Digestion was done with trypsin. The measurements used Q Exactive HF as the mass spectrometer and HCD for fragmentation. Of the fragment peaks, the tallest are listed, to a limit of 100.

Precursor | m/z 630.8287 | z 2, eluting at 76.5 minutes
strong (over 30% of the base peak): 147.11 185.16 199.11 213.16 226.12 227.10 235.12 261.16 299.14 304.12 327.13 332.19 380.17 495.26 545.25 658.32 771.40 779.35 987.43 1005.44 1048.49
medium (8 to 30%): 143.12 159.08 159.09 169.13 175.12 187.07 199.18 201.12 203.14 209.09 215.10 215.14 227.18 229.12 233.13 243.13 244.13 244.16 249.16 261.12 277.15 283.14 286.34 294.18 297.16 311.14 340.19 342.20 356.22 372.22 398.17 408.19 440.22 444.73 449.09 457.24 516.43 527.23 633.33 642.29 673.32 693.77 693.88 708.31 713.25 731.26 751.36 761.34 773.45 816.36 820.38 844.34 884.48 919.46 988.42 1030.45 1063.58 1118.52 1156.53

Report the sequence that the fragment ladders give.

With a charge of 2+, the precursor at m/z 630.8287 amounts to 1259.643 Da as a neutral molecule.

y ladder, starting at 19.018 for water plus a proton, read from the C-terminus:
y1 147.11: +128.09 = K
y2 294.18: +147.07 = F
y3 457.24: +163.06 = Y
y5 673.32: +216.08 = a mass that would fit D + T, or E + S
y6 820.38: +147.06 = F
y7 919.46: +99.08 = V
y8 1048.49: +129.03 = E
MH+ minus the last y ion: 212.16 = a mass that would fit L/I + V

b series, reading in from the N-terminus, initial value a proton (1.007):
b2 213.16: +212.15 = a mass that would fit L/I + V
b3 342.20: +129.04 = E

From these steps alone: {212.15}EVF{216.08}YFK.

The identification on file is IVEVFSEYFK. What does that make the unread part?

- IV: calculated 212.152, observed 212.15
- SE: calculated 216.075, observed 216.08
Peptide mass: 1259.644 Da (calculated).

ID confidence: very high, 99%
Peak identities: 185.16 -> a2+, 213.16 -> b2+, 147.11 -> y1+, 1048.49 -> y8+, 673.32 -> y5+, 820.38 -> y6+, 277.15 -> y2-NH3+, 457.24 -> y3+, 919.46 -> y7+, 440.22 -> y3-NH3+, 342.20 -> b3+, 294.18 -> y2+
Looks chimeric with: HPYFYAPELLYYANK [z=3] - 235.12 -> b2+, 261.16 -> y2+, 332.19 -> y3+, 495.26 -> y4+, 545.25 -> b4+, 658.32 -> y5+, 708.31 -> b5+, 771.40 -> y6+, 779.35 -> b6+, 884.48 -> y7+, 1005.44 -> b8+, 1118.52 -> b9+